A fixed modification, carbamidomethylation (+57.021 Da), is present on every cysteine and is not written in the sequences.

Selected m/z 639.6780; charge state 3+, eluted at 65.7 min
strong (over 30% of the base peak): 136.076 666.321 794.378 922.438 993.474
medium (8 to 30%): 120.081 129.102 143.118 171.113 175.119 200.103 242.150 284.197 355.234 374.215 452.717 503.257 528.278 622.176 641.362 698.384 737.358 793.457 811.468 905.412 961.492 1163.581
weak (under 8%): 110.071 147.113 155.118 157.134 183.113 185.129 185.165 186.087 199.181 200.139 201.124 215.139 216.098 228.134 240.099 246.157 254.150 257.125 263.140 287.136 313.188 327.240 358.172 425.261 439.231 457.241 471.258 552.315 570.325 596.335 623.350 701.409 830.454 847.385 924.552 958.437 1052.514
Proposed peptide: IGIASQALGIAQGAYEQAR 0.99
PTMs: none
Elemental formula: C83H137N25O27
Bond coverage: 16 of 18
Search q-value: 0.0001
Residues the ladder does not order: I1-G2, S5-Q6
Peak assignments: {"175.119": "y1", "246.157": "y2", "374.215": "y3", "503.257": "y4", "666.321": "y5", "737.358": "y6", "794.378": "y7", "922.438": "y8", "993.474": "y9", "1163.581": "y11", "171.113": "b2", "284.197": "b3", "355.234": "b4", "570.325": "b6", "641.362": "b7", "811.468": "b9", "924.552": "b10", "905.412": "y8-NH3", "452.717": "y8-H2O^2", "552.315": "b6-H2O", "623.350": "b7-H2O", "793.457": "b9-H2O", "143.118": "a2", "327.240": "a4", "157.134": "int(IA-CO)", "185.129": "int(IA)", "186.087": "int(QG)", "200.103": "int(QA)", "216.098": "int(SQ)", "242.150": "int(GIA)", "257.125": "int(AQG)", "287.136": "int(ASQ)", "313.188": "int(QAL)", "358.172": "int(ASQA)", "136.076": "imm(Y)"}

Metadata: The protease used was trypsin. The instrument was Orbitrap Exploris 480, and the fragmentation method was HCD.